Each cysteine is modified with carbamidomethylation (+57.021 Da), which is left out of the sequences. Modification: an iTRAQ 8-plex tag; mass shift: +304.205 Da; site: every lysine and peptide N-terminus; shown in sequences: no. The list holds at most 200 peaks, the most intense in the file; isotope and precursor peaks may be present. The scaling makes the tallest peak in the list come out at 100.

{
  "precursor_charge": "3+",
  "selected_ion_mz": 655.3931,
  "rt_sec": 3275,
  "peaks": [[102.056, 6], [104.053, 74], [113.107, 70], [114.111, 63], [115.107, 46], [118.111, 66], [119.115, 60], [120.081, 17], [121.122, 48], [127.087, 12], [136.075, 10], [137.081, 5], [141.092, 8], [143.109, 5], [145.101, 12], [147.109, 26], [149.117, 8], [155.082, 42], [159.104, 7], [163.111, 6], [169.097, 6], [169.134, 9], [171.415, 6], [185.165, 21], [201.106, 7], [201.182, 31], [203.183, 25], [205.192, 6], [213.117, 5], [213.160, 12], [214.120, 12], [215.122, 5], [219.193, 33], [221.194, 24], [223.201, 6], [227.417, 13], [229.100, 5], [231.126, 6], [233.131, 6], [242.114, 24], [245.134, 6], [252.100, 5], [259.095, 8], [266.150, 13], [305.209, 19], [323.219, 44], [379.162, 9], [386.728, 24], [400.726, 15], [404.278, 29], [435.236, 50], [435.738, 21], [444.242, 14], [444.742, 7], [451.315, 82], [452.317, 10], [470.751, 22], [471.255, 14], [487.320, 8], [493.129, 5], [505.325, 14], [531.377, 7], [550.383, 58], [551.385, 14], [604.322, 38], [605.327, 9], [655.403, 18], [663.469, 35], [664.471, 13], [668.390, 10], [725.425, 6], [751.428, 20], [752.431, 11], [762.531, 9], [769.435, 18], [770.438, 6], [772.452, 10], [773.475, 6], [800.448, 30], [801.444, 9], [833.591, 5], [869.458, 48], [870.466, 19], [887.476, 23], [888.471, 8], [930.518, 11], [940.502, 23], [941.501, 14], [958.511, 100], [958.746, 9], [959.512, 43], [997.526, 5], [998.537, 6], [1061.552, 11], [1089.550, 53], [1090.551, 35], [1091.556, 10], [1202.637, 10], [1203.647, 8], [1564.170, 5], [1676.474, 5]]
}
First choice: Q[-17.0265]TSPVSAMLVLVK
Posterior probability: 70%
Other contenders: anything else [30%]
Ions assigned:
mz,ion
104.053,imm(M)
113.107,reporter
114.111,reporter
115.107,reporter
118.111,reporter
119.115,reporter
121.122,reporter
185.165,internal LV-CO
213.160,internal LV
305.209,intact tag
451.315,y1+
452.317,y1+ 13C
550.383,y2+
551.385,y2+ 13C
604.322,b3+
605.327,b3+ 13C
663.469,y3+
664.471,y3+ 13C
762.531,y4+
772.452,a5+
800.448,b5+
801.444,b5+ 13C
869.458,b6-H2O+
870.466,b6-H2O+ 13C
887.476,b6+
888.471,b6+ 13C
930.518,a7+
940.502,b7-H2O+
941.501,b7-H2O+ 13C
958.511,b7+
959.512,b7+ 13C
1061.552,a8+
1089.550,b8+
1090.551,b8+ 13C
1091.556,b8+ 13C2
1202.637,b9+
1203.647,b9+ 13C

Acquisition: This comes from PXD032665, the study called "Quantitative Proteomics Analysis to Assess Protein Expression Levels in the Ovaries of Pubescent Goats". Taxon: Capra hircus. Sample conditions: strain: Anhui white goat; material: ovary; itraq mix: prepubertal and pubertal ovaries. The digestion used trypsin. Recorded on Q Exactive HF.